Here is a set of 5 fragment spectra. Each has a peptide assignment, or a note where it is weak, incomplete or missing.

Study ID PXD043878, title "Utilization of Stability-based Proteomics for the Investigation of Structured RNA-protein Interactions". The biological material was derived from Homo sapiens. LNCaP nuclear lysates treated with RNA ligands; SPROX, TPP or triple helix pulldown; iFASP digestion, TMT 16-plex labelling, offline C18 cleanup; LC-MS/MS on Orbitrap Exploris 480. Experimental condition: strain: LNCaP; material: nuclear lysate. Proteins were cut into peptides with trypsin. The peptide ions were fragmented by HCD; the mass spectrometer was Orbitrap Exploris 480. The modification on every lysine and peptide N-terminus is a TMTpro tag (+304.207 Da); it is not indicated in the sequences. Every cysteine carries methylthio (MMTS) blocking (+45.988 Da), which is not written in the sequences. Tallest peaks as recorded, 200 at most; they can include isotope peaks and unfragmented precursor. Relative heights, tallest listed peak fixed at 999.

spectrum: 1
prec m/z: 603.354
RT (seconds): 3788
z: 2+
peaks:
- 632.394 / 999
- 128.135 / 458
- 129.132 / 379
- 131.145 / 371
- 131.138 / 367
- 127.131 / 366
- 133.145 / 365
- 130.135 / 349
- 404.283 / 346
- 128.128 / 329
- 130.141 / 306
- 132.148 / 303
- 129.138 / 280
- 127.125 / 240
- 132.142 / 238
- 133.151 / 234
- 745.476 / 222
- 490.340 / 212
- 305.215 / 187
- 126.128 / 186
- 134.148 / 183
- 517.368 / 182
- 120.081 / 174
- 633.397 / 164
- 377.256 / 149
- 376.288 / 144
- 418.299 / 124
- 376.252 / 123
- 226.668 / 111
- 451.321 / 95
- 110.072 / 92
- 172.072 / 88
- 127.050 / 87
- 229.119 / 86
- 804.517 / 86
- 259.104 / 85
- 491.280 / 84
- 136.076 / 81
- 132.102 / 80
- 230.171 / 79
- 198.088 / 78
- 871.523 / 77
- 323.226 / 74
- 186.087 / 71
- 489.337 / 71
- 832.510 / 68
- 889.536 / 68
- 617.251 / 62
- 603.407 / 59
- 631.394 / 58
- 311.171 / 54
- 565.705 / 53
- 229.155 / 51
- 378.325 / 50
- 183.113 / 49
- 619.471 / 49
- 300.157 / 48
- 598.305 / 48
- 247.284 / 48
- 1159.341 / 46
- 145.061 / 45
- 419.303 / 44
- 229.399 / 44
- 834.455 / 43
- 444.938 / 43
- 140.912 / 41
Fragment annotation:
- 126.128: reporter ion
- 127.050: internal-SG-H2O
- 127.125: reporter ion
- 127.131: reporter ion
- 128.128: reporter ion
- 128.135: reporter ion
- 129.132: reporter ion
- 129.138: reporter ion
- 130.135: reporter ion
- 130.141: reporter ion
- 131.138: reporter ion
- 131.145: reporter ion
- 132.142: reporter ion
- 132.148: reporter ion
- 133.145: reporter ion
- 133.151: reporter ion
- 134.148: reporter ion
- 145.061: internal-SG
- 172.072: internal-GN
- 186.087: internal-NA
- 229.119: internal-LD
- 259.104: internal-SGN
- 300.157: y3-NH3
- 305.215: tag ion
- 376.288: a1
- 404.283: b1
- 517.368: b2
- 632.394: b3
- 633.397: b3 isotope
- 745.476: b4
- 804.517: a5
- 832.510: b5
- 871.523: b6-H2O
- 889.536: b6
Best match: VLDLSGNAL
P(correct): 98%
Other contenders: none close
Modifications: only the fixed ones
Monoisotopic mass: 1204.6988 Da
Share of listed intensity explained: 76%
Termini: one end was not made by the enzyme

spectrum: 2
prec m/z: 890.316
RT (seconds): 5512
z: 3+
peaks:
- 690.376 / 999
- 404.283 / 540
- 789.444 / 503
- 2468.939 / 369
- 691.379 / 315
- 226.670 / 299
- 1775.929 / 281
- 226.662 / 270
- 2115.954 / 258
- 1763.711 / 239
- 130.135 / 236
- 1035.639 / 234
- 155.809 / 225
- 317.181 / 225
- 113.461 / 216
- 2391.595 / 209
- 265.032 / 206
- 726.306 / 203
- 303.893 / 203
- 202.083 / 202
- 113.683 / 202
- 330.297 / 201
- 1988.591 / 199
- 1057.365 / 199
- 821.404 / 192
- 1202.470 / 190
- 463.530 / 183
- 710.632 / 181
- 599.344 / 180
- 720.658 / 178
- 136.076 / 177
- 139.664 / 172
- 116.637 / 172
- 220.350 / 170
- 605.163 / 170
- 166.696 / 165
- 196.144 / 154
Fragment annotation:
- 130.135: reporter ion
- 136.076: imm(Y)
- 404.283: b1
- 690.376: b4
- 691.379: b4 isotope
- 789.444: b5
- 1202.470: b8
Best match: VNDGVCDCCDGTDEYNSGVIC
P(correct): 60%
Other contenders: another sequence or form, probability 40%

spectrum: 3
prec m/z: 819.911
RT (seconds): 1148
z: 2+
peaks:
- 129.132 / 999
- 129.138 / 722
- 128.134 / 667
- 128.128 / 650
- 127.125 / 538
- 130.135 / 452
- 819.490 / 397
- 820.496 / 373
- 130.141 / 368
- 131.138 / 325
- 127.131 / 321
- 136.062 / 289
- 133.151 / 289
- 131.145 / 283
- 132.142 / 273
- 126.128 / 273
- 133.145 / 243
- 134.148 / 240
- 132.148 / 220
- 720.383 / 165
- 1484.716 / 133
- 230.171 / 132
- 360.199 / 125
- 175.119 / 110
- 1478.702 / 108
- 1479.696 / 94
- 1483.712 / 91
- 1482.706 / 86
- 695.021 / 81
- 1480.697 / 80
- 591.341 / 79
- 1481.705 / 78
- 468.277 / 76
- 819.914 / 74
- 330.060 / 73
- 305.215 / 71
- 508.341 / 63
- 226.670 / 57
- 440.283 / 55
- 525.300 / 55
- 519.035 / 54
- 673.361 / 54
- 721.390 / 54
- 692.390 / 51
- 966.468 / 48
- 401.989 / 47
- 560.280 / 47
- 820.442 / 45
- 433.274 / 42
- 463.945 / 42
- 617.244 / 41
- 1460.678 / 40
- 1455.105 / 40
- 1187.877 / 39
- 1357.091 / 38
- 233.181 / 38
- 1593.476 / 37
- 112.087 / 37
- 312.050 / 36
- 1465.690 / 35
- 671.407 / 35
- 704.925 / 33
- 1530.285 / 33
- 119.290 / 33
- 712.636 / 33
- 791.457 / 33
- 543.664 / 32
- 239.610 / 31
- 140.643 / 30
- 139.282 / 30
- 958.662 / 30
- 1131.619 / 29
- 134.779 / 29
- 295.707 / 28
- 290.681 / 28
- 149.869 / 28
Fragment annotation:
- 112.087: imm(R-NH3)
- 126.128: reporter ion
- 127.125: reporter ion
- 127.131: reporter ion
- 128.128: reporter ion
- 128.134: reporter ion
- 129.132: reporter ion
- 129.138: reporter ion
- 130.135: reporter ion
- 130.141: reporter ion
- 131.138: reporter ion
- 131.145: reporter ion
- 132.142: reporter ion
- 132.148: reporter ion
- 133.145: reporter ion
- 133.151: reporter ion
- 134.148: reporter ion
- 175.119: y1
- 305.215: tag ion
- 360.199: y3
- 560.280: y5
- 673.361: y6
- 819.914: parent^2+
- 966.468: b6
Best match: SETSQELAEGQR
P(correct): 70%
Other contenders: another sequence or form, probability 30%

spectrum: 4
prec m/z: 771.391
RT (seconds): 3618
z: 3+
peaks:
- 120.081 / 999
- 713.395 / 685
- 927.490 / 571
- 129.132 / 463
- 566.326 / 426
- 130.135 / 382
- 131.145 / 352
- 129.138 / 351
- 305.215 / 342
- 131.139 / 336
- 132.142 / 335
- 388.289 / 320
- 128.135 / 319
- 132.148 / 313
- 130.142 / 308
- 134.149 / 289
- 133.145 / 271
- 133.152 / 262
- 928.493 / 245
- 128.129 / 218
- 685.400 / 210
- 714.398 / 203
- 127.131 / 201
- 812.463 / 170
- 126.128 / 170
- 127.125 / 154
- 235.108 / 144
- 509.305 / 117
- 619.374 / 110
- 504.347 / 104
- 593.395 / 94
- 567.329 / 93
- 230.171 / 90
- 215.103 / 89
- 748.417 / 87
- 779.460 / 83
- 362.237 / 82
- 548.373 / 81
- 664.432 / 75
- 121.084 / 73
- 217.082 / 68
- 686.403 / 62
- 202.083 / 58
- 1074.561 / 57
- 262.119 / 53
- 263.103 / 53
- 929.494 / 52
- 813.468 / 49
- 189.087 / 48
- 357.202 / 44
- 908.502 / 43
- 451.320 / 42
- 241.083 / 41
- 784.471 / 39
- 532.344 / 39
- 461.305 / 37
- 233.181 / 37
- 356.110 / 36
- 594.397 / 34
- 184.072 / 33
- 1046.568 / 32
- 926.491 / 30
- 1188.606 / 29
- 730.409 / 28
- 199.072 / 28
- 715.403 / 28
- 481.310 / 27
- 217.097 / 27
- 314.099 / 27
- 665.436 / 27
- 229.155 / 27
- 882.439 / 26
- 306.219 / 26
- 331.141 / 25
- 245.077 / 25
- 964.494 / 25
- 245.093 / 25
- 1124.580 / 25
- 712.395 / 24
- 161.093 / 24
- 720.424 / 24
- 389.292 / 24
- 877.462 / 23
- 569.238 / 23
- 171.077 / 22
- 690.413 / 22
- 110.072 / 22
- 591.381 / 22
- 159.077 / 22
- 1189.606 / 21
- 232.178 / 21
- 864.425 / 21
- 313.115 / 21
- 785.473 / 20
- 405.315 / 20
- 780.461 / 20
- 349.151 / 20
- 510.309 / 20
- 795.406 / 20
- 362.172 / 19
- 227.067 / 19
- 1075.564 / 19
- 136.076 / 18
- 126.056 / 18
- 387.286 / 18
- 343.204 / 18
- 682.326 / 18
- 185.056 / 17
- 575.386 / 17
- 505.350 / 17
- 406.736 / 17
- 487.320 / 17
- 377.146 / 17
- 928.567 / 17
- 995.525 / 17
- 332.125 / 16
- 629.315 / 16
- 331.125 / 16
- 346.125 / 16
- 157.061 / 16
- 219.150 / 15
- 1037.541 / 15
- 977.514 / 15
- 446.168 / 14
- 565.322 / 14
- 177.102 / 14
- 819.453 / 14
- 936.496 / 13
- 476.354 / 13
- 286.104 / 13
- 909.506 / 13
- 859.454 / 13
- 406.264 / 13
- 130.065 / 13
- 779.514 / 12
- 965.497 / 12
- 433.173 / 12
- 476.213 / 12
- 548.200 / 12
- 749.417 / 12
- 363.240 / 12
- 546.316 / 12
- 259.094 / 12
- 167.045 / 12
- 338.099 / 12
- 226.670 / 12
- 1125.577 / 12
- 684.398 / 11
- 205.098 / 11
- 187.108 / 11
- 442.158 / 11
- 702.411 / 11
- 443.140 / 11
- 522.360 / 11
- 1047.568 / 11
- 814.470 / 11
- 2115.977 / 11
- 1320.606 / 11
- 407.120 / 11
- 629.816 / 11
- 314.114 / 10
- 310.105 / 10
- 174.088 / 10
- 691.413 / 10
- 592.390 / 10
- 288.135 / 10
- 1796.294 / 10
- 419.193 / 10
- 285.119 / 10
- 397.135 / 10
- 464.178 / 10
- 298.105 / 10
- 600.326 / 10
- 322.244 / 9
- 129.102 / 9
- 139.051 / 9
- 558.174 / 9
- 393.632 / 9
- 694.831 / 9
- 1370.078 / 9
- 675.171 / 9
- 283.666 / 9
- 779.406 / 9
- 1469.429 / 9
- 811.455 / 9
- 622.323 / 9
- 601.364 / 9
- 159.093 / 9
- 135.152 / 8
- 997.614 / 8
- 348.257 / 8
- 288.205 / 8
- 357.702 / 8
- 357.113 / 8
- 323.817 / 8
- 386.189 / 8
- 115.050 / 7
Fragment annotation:
- 120.081: imm(F)
- 121.084: imm(F) isotope
- 126.128: reporter ion
- 127.125: reporter ion
- 127.131: reporter ion
- 128.129: reporter ion
- 128.135: reporter ion
- 129.132: reporter ion
- 129.138: reporter ion
- 130.135: reporter ion
- 130.142: reporter ion
- 131.139: reporter ion
- 131.145: reporter ion
- 132.142: reporter ion
- 132.148: reporter ion
- 133.145: reporter ion
- 133.152: reporter ion
- 134.149: reporter ion
- 135.152: reporter ion
- 161.093: y2
- 174.088: internal-NS-CO
- 177.102: internal-FG-CO
- 184.072: internal-NS-H2O
- 187.108: internal-VD-CO
- 189.087: internal-SE-CO
- 199.072: internal-SE-H2O
- 202.083: internal-NS
- 205.098: internal-FG
- 215.103: internal-VD
- 217.082: internal-SE
- 227.067: internal-ED-H2O
- 235.108: internal-DF-CO
- 241.083: internal-EE-H2O
- 245.077: internal-ED
- 259.094: internal-EE
- 262.119: internal-FN
- 263.103: internal-DF
- 305.215: tag ion
- 306.219: tag ion isotope
- 313.115: internal-NSE-H2O
- 331.125: internal-NSE
- 331.141: internal-FNS-H2O
- 346.125: internal-SEE
- 349.151: internal-FNS
- 362.172: internal-FVD
- 362.237: b1
- 363.240: b1 isotope
- 377.146: internal-DFN
- 419.193: internal-GFVD
- 464.178: internal-DFNS
- 476.213: internal-VDFN
- 476.354: internal-AK-CO
- 481.310: a2
- 504.347: internal-AK
- 505.350: internal-AK isotope
- 509.305: b2
- 510.309: b2 isotope
- 566.326: b3
- 567.329: b3 isotope
- 575.386: y3-H2O
- 593.395: y3
- 594.397: y3 isotope
- 619.374: internal-DAK
- 664.432: y4
- 665.436: y4 isotope
- 685.400: a4
- 686.403: a4 isotope
- 690.413: internal-DAKA
- 691.413: internal-DAKA isotope
- 713.395: b4
- 714.398: b4 isotope
- 715.403: b4 2nd isotope
- 748.417: internal-EDAK
- 749.417: internal-EDAK isotope
- 779.460: y5
- 780.461: y5 isotope
- 784.471: a5
- 785.473: a5 isotope
- 812.463: b5
- 813.468: b5 isotope
- 814.470: b5 2nd isotope
- 908.502: y6
- 909.506: y6 isotope
- 927.490: b6
- 928.493: b6 isotope
- 929.494: b6 2nd isotope
- 1037.541: y7
- 1046.568: a7
- 1047.568: a7 isotope
- 1074.561: b7
- 1075.564: b7 isotope
- 1124.580: y8
- 1125.577: y8 isotope
- 1188.606: b8
- 1189.606: b8 isotope
Best match: GFGFVDFNSEEDAKAA
P(correct): 99%
Other contenders: none close
Modifications: only the fixed ones
Monoisotopic mass: 2311.1618 Da
Share of listed intensity explained: 84%
Termini: one end was not made by the enzyme

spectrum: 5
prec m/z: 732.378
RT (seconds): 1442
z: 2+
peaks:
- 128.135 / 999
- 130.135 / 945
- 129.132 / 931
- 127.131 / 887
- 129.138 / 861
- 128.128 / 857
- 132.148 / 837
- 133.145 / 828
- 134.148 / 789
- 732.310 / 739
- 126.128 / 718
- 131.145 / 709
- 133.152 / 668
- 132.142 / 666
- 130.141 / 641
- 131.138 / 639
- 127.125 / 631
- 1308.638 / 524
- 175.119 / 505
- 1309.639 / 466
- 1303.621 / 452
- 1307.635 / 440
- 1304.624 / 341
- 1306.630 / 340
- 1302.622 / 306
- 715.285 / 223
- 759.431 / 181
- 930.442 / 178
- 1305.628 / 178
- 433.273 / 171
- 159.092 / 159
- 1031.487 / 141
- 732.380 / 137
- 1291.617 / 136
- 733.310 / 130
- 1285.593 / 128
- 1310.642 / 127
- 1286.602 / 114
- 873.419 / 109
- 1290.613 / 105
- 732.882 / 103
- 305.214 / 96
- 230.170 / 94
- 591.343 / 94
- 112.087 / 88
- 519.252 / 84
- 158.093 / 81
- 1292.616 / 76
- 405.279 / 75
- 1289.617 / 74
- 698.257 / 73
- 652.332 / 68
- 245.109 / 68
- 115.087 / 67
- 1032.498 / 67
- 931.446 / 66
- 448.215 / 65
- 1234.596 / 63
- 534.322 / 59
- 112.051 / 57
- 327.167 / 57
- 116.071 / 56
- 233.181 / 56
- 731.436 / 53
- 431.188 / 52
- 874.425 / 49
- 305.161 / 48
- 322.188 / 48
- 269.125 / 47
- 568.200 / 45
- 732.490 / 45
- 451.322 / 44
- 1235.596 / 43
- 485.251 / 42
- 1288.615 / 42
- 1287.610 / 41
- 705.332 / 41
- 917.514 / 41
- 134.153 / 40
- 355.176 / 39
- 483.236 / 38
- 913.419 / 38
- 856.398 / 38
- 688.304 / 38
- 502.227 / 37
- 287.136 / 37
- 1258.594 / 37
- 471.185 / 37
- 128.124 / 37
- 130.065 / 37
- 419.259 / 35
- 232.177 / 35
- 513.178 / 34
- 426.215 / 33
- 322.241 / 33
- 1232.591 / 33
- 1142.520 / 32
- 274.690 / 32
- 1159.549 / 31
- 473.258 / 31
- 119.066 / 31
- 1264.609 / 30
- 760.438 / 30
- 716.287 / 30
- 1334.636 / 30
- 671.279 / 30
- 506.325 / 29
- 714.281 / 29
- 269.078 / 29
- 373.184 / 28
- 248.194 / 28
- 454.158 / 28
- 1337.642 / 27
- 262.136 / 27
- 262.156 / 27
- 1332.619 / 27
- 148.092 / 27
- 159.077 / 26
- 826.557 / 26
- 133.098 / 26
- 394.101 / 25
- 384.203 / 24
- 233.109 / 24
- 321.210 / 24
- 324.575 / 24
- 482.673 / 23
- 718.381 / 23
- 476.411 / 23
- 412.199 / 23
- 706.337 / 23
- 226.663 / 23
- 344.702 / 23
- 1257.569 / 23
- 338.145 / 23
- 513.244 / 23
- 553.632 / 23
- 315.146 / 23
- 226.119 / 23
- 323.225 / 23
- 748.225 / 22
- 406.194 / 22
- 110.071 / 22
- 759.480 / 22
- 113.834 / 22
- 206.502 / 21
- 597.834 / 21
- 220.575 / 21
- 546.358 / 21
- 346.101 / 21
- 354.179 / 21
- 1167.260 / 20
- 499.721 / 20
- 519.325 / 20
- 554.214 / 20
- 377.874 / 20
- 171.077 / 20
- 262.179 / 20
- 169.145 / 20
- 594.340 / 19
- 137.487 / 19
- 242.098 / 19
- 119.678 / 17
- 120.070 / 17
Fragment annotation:
- 112.087: imm(R-NH3)
- 126.128: reporter ion
- 127.125: reporter ion
- 127.131: reporter ion
- 128.124: reporter ion
- 128.128: reporter ion
- 128.135: reporter ion
- 129.132: reporter ion
- 129.138: reporter ion
- 130.135: reporter ion
- 130.141: reporter ion
- 131.138: reporter ion
- 131.145: reporter ion
- 132.142: reporter ion
- 132.148: reporter ion
- 133.145: reporter ion
- 133.152: reporter ion
- 134.148: reporter ion
- 134.153: reporter ion
- 158.093: y1-NH3
- 159.092: imm(W)
- 175.119: y1
- 226.119: internal-GPA
- 287.136: y2-NH3
- 305.214: tag ion
- 315.146: internal-WAG
- 327.167: internal-TGPA
- 355.176: internal-PAW
- 373.184: y3-H2O
- 405.279: a1
- 412.199: internal-GPAW
- 426.215: internal-PAWA
- 431.188: y4-NH3
- 433.273: b1
- 448.215: y4
- 483.236: internal-PAWAG
- 502.227: y5-NH3
- 506.325: a2
- 519.252: y5
- 534.322: b2
- 591.343: b3
- 688.304: y6-NH3
- 705.332: y6
- 706.337: y6 isotope
- 731.436: a5
- 732.380: parent^2+
- 732.882: parent^2+ isotope
- 759.431: b5
- 760.438: b5 isotope
- 856.398: y8-NH3
- 873.419: y8
- 874.425: y8 isotope
- 913.419: y9-NH3
- 930.442: y9
- 931.446: y9 isotope
- 1031.487: y10
- 1032.498: y10 isotope
Best match: QTGPAWAGSER
P(correct): 99%
Other contenders: none close
Modifications: only the fixed ones
Monoisotopic mass: 1462.7489 Da
Share of listed intensity explained: 67%
Termini: one end was not made by the enzyme